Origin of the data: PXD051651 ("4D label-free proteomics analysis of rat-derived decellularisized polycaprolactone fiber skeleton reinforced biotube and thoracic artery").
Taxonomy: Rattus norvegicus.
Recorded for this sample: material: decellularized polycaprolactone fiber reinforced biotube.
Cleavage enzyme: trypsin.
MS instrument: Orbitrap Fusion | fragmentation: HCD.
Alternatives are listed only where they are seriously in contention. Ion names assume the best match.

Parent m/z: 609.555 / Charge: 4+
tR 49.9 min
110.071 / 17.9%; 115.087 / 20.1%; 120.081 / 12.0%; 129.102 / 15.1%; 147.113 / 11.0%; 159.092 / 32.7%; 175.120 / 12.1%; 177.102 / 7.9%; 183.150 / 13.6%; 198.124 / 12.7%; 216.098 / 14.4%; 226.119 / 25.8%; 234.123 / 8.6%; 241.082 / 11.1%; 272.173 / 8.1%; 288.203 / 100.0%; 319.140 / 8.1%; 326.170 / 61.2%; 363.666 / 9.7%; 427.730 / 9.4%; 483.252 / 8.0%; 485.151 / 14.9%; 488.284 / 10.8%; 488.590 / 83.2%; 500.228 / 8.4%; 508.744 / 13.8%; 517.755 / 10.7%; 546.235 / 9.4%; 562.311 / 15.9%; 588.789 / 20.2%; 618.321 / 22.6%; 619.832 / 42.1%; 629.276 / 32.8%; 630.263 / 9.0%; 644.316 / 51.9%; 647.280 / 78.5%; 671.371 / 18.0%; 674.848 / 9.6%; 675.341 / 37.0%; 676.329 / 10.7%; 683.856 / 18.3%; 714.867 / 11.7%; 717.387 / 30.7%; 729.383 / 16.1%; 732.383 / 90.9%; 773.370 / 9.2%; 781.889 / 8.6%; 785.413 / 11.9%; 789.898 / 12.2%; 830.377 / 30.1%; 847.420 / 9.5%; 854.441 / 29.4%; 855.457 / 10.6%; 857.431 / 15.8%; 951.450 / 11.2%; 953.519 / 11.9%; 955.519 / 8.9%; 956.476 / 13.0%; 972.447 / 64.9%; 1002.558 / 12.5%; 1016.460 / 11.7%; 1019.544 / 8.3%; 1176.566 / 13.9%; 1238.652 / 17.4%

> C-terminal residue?
Arginine [R].

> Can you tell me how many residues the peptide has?
Residues: 21.

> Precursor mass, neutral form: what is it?
That works out to 2434.191 Da: (m/z − 1.00728) × 4.

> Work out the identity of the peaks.
m/z 288.203: y2
m/z 732.383: y13 2+
m/z 488.590: y13 3+
m/z 647.280: b5
m/z 972.447: b8
m/z 326.170: int. PLD
m/z 619.832: y11 2+
m/z 675.341: y12-NH3 2+
m/z 629.276: b5-H2O
m/z 717.387: y6
m/z 854.441: y7
m/z 226.119: int. PQ
m/z 618.321: y5
m/z 683.856: y12 2+
m/z 110.071: immonium H
m/z 1238.652: y11
m/z 562.311: y10 2+
m/z 857.431: b7
m/z 216.098: int. NT
m/z 198.124: int. PQ-CO
m/z 789.898: y14 2+
m/z 175.120: y1
m/z 953.519: y8
m/z 363.666: b6-H2O 2+
m/z 674.848: y12-H2O 2+
m/z 427.730: y7 2+
m/z 546.235: b4
m/z 630.263: b5-NH3

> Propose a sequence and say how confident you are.
KQC(cam)ETPLDPQN(deam)GIVHVNTDIR (98%)

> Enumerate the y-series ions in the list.
y1, y2, y5, y6, y7, y8, y10, y11, y12, y13 and y14.